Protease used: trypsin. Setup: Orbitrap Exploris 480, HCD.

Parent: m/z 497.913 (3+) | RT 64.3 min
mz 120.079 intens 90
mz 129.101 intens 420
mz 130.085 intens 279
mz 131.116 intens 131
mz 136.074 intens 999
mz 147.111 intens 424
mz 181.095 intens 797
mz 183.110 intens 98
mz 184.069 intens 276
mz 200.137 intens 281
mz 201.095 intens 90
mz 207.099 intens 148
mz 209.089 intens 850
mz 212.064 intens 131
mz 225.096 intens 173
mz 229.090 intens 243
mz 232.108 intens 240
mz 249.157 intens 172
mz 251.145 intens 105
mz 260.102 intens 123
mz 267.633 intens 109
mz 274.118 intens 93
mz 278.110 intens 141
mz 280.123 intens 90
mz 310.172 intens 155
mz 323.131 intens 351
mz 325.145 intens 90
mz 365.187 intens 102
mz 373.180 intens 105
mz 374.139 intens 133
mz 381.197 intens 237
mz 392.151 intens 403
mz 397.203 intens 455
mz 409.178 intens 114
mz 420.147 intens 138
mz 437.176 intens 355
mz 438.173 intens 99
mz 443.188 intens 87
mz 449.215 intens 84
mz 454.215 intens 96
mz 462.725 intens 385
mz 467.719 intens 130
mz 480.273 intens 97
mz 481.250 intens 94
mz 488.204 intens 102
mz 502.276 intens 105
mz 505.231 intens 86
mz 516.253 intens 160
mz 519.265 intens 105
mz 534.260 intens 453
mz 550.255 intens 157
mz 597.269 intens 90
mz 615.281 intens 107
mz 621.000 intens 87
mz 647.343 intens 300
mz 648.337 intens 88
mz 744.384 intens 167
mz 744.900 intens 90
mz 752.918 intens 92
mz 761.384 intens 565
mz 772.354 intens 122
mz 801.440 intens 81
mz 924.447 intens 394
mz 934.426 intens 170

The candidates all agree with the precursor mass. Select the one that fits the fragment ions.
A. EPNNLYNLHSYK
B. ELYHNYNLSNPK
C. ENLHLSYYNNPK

It's A: EPNNLYNLHSYK. Matches among the b and y ions: 11 for A, 1 for B and 1 for C.

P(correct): 0.99
Labelled peaks:
129.101 y(1)-H2O+
130.085 y(1)-NH3+
136.074 imm(Y)
147.111 y(1)+
201.095 internal NN-CO
209.089 b(2)-H2O+
225.096 internal HS
229.090 internal NN
251.145 internal LH
267.633 y(4)++
278.110 internal YN
310.172 y(2)+
323.131 b(3)-H2O+
365.187 internal NLH
381.197 y(6)++
397.203 y(3)+
437.176 b(4)-H2O+
454.215 y(7)-NH3++
462.725 y(7)++
505.231 internal NNLY
516.253 y(4)-H2O+
519.265 y(8)++
534.260 y(4)+
550.255 b(5)-H2O+
647.343 y(5)+
761.384 y(6)+
924.447 y(7)+